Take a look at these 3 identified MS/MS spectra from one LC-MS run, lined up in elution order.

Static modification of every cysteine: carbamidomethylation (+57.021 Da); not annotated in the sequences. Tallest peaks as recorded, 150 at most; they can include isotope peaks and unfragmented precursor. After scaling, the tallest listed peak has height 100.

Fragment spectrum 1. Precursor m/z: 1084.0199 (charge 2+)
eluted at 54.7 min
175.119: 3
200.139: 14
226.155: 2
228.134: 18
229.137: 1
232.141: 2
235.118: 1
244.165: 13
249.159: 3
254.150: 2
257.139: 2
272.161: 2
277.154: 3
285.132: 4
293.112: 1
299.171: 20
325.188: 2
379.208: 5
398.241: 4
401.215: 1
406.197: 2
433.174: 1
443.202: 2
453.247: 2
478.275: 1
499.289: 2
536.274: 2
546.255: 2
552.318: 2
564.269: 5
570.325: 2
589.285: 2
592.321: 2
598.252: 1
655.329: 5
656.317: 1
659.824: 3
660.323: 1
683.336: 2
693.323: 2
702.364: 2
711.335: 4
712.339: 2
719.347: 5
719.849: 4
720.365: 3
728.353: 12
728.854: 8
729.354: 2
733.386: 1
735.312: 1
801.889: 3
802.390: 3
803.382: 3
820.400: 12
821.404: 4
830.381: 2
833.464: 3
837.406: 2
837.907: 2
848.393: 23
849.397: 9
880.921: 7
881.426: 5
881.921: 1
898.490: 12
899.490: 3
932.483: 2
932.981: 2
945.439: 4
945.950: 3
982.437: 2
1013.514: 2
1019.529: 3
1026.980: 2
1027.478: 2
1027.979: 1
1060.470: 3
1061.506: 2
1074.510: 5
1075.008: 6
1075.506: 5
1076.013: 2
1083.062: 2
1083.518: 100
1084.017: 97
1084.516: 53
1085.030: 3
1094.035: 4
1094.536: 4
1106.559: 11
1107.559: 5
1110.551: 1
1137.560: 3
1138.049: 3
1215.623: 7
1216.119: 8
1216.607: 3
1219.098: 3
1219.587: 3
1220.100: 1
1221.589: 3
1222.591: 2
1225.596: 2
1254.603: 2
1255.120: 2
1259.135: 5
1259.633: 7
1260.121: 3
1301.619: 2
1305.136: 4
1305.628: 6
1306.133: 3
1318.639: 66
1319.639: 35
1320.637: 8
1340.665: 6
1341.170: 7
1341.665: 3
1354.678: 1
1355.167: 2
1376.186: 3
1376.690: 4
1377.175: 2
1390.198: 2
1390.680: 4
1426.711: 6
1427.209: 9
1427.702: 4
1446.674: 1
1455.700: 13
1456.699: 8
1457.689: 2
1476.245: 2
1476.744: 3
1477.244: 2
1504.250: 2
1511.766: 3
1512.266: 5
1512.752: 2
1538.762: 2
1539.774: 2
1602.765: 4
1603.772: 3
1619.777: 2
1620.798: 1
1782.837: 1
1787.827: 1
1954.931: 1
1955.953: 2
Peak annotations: 175.12: y1 +R; 232.14: y2 +G; 379.21: y3 +F; 478.28: y4 +V; 592.32: y5 +N; 833.46: y7 +LQ; 1019.53: y9 +GE; 1106.56: y10 +S; 1221.59: y11 +D; 1318.64: y12 +P; 659.82: y12^2; 1455.70: y13 +H; 728.35: y13^2; 1602.77: y14 +F; 801.89: y14^2; 837.41: y15^2 +A; 880.92: y16^2 +S; 1026.98: y18^2 +YE; 277.15: b2 +LY; 406.20: b3 +E; 564.27: b5 +SA; 711.34: b6 +F; 848.39: b7 +H; 945.44: b8 +P; 1060.47: b9 +D; 1787.83: b16; 1301.62: y12-NH3; 719.35: y13-H2O^2; 546.26: b5-H2O; 693.32: b6-H2O; 830.38: b7-H2O; 249.16: a2; 536.27: a5; 683.34: a6; 820.40: a7; 1074.51: precursor-H2O^2; 1083.52: precursor^2; 235.12: int HP; 257.14: int FH-CO; 285.13: int FH; 293.11: int YE; 443.20: int SAFH; 660.32: y12^2+i; 712.34: b6+i; 719.85: y13-H2O^2+i; 728.85: y13^2+i; 729.35: y13^2+2i; 802.39: y14^2+i; 821.40: a7+i; 837.91: y15^2+i; 849.40: b7+i; 881.43: y16^2+i; 881.92: y16^2+2i; 1027.48: y18^2+i; 1027.98: y18^2+2i; 1075.01: precursor-H2O^2+i; 1075.51: precursor-H2O^2+2i; 1076.01: precursor-H2O^2+3i; 1084.02: precursor^2+i; 1084.52: precursor^2+2i; 1107.56: y10+i; 1222.59: y11+i; 1319.64: y12+i; 1320.64: y12+2i; 1456.70: y13+i; 1603.77: y14+i
Top candidate: LYESAFHPDSGELQNVFGR picked at isotope +1 - very strong, 99%
Mods: none | Calculated monoisotopic mass: 2165.0178 Da | Matched intensity: 67% | Bond coverage: 16 of 18 | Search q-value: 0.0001

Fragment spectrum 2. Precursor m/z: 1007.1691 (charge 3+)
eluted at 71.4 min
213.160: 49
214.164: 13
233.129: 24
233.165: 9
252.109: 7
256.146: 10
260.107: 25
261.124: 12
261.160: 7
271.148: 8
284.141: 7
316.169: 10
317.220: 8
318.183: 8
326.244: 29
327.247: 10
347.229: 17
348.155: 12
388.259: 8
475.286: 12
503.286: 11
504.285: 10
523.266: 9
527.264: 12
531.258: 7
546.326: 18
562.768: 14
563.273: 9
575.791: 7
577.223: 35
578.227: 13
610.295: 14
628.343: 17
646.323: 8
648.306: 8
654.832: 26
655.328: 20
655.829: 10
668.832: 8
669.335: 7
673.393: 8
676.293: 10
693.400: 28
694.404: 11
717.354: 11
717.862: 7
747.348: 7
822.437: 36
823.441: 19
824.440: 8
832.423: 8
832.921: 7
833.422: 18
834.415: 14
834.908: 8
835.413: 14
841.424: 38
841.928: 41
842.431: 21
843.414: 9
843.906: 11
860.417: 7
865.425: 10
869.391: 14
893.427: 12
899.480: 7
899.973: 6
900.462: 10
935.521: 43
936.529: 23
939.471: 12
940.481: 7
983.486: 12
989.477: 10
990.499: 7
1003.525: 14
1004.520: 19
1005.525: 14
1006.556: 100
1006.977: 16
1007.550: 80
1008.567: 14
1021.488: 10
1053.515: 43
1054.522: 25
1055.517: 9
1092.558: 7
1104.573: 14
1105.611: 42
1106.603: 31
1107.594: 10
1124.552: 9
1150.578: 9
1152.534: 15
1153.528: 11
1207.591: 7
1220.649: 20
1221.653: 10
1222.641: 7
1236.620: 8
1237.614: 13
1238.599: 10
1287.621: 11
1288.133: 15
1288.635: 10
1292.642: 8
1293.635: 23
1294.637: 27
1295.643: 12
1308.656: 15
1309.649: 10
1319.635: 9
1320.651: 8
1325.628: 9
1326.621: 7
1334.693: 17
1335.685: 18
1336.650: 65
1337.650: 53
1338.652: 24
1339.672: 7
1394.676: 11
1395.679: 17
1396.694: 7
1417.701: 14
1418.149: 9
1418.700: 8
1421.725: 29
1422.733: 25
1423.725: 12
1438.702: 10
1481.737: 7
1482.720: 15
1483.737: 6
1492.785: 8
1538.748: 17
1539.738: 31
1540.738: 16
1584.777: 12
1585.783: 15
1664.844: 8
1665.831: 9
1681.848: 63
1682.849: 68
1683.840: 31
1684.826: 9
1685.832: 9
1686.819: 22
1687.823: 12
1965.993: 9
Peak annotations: 347.23: y3 +SIK; 475.29: y4 +Q; 546.33: y5 +A; 693.40: y6 +F; 822.44: y7 +E; 935.52: y8 +L; 1105.61: y10 +VA; 1220.65: y11 +D; 1334.69: y12 +N; 1421.73: y13 +S; 1584.78: y14 +Y; 1681.85: y15 +P; 841.42: y15^2; 1287.62: y23^2; 316.17: b3 +AIM; 531.26: b5 +QS; 939.47: b9; 1053.52: b10 +N; 527.26: b10^2; 1150.58: b11 +P; 575.79: b11^2; 1336.65: b12 +W; 668.83: b12^2; 717.35: b13^2 +P; 1664.84: y15-NH3; 832.42: y15-H2O^2; 1319.64: b12-NH3; 1308.66: a12; 348.16: int PYS; 577.22: int PYSND; 676.29: int PYSNDV; 578.23: int PYSND+i; 669.34: b12^2+i; 694.40: y6+i; 717.86: b13^2+i; 823.44: y7+i; 824.44: y7+2i; 832.92: y15-H2O^2+i; 833.42: y15-H2O^2+2i; 841.93: y15^2+i; 842.43: y15^2+2i; 936.53: y8+i; 940.48: b9+i; 1054.52: b10+i; 1055.52: b10+2i; 1221.65: y11+i; 1288.13: y23^2+i; 1288.64: y23^2+2i; 1309.65: a12+i; 1335.69: y12+i; 1337.65: b12+i; 1338.65: b12+2i; 1422.73: y13+i; 1423.73: y13+2i; 1585.78: y14+i; 1682.85: y15+i; 1683.84: y15+2i
Top candidate: AIMQSGTLHNPWPYSNDVALEFAQSIK picked at isotope +2 - very strong, 99%
Mods: none | Calculated monoisotopic mass: 3016.4753 Da | Matched intensity: 47% | Bond coverage: 18 of 26 | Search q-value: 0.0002

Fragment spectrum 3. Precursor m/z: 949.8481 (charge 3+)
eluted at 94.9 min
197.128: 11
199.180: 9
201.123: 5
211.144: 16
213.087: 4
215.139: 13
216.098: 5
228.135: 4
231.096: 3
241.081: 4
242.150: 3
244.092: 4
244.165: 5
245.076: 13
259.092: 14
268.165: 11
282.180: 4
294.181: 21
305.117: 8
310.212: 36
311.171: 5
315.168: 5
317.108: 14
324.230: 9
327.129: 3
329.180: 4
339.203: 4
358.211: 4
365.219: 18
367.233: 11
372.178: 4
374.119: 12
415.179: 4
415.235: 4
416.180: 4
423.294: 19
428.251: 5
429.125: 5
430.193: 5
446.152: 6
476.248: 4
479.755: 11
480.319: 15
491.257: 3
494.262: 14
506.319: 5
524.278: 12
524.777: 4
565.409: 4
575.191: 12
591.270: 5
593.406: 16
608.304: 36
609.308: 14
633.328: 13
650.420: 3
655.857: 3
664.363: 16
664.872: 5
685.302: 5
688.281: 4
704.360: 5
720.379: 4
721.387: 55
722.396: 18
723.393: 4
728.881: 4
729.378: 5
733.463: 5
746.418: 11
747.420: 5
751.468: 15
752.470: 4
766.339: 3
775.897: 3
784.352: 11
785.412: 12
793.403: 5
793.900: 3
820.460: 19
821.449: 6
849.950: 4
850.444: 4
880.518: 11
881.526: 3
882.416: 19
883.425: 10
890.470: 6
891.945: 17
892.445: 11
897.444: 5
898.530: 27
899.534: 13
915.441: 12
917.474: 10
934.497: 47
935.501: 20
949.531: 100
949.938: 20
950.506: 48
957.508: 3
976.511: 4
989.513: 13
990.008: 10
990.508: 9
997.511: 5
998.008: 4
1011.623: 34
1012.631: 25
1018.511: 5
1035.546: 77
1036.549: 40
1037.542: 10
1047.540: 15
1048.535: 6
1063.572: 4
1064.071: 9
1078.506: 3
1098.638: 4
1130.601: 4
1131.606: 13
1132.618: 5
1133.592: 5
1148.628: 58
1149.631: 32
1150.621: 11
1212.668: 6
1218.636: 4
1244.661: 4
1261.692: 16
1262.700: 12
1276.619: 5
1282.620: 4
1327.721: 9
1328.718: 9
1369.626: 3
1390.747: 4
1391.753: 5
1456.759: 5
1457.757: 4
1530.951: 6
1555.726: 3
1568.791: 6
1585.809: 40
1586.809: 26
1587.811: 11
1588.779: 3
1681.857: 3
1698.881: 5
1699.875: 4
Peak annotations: 294.18: y2 +FK; 365.22: y3 +A; 494.26: y4 +E; 608.30: y5 +N; 721.39: y6 +L; 820.46: y7 +V; 934.50: y8 +N; 1035.55: y9 +T; 1148.63: y10 +L; 1261.69: y11 +I; 1390.75: y12 +E; 211.14: b2 +IP; 310.21: b3 +V; 423.29: b4 +L; 480.32: b5 +G; 593.41: b6 +L; 650.42: b7 +G; 751.47: b8 +T; 898.53: b9 +F; 1011.62: b10 +L; 1098.64: b11 +S; 1327.72: b13 +ND; 1456.76: b14 +E; 1585.81: b15 +E; 1698.88: b16 +I; 476.25: y4-H2O; 591.27: y5-NH3; 704.36: y6-NH3; 917.47: y8-NH3; 1018.51: y9-NH3; 1130.60: y10-H2O; 1131.61: y10-NH3; 733.46: b8-H2O; 880.52: b9-H2O; 1568.79: b15-NH3; 1681.86: b16-NH3; 565.41: a6; 197.13: int PV; 201.12: int LS; 215.14: int LT; 216.10: int TN; 228.14: int LN; 231.10: int EE-CO; 241.08: int EE-H2O; 244.09: int NE; 245.08: int DE; 259.09: int EE; 311.17: int LTN-H2O; 315.17: int LSN; 317.11: int SND; 329.18: int LTN; 367.23: int PVLG; 372.18: int EEI; 374.12: int DEE; 428.25: int LTNV; 430.19: int LSND; 446.15: int SNDE; 609.31: y5+i; 722.40: y6+i; 752.47: b8+i; 881.53: b9-H2O+i; 899.53: b9+i; 935.50: y8+i; 1012.63: b10+i; 1036.55: y9+i; 1132.62: y10-NH3+i; 1149.63: y10+i; 1262.70: y11+i; 1328.72: b13+i; 1391.75: y12+i; 1457.76: b14+i; 1586.81: b15+i; 1587.81: b15+2i; 1699.88: b16+i
Top candidate: IPVLGLGTFLSNDEEILTNVLNEAFK picked at isotope +1 - strong, 90%; alternatively PIVLGLGTFLSNDEEILTNVLNEAFK picked at isotope +1 - very weak, 10%
Mods: none | Calculated monoisotopic mass: 2845.5113 Da | Matched intensity: 62% | Bond coverage: 22 of 25 | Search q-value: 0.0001

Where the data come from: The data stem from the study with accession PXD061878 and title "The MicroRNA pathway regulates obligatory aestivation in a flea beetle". The sample derives from Psylliodes chrysocephalus. Sample details: material: whole body, adult females (pool of 4). The enzyme used for digestion was trypsin. Data were collected with HCD fragmentation on Q Exactive.